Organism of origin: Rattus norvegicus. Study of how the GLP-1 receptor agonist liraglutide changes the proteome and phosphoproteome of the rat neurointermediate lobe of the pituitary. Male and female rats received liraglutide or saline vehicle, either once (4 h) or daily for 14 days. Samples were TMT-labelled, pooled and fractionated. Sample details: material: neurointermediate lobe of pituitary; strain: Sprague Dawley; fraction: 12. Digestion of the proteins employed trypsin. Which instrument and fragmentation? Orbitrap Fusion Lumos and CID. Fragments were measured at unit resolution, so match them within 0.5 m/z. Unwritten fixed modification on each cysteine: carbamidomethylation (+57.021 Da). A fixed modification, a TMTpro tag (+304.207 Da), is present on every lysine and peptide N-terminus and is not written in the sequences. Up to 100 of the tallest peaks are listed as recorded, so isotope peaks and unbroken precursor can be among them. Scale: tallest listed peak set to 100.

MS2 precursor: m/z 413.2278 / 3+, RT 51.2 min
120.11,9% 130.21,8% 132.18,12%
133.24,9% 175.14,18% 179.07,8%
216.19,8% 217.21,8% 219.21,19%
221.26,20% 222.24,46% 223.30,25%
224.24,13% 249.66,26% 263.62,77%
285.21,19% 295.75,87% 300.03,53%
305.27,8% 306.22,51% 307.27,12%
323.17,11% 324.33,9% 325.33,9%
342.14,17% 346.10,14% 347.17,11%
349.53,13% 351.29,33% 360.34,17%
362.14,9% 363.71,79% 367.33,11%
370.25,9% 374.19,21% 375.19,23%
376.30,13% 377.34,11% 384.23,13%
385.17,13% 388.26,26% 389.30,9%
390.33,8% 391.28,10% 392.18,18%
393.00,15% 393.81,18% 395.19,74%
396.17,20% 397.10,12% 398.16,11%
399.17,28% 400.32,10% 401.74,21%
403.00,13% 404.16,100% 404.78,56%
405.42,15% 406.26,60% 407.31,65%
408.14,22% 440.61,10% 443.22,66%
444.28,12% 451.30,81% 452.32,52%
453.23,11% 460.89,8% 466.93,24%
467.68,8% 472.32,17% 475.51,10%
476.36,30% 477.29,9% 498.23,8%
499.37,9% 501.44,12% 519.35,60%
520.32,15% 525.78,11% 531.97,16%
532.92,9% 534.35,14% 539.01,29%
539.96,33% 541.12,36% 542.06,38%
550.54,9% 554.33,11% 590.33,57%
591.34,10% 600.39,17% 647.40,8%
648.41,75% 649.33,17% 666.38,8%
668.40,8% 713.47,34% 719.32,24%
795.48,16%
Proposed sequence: TIEFHMR
Confidence in the match: high
Calculated monoisotopic mass: 1236.6610 Da
Mass error: +0.5 ppm
Intensity explained: 30%
Bonds covered: 6 of 6
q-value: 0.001
Measured neutral mass: 1236.662 Da
Order not fixed by the main ion series: none
Peak labels:
- 120.11: imm(F)
- 175.14: y1
- 222.24: y3^2
- 295.75: y4^2
- 306.22: y2
- 360.34: y5^2
- 406.26: b1
- 407.31: parent-H2O^3
- 443.22: y3
- 444.28: y3+i
- 466.93: b5^2
- 519.35: b2
- 520.32: b2+i
- 590.33: y4
- 591.34: y4+i
- 648.41: b3
- 649.33: b3+i
- 719.32: y5
- 795.48: b4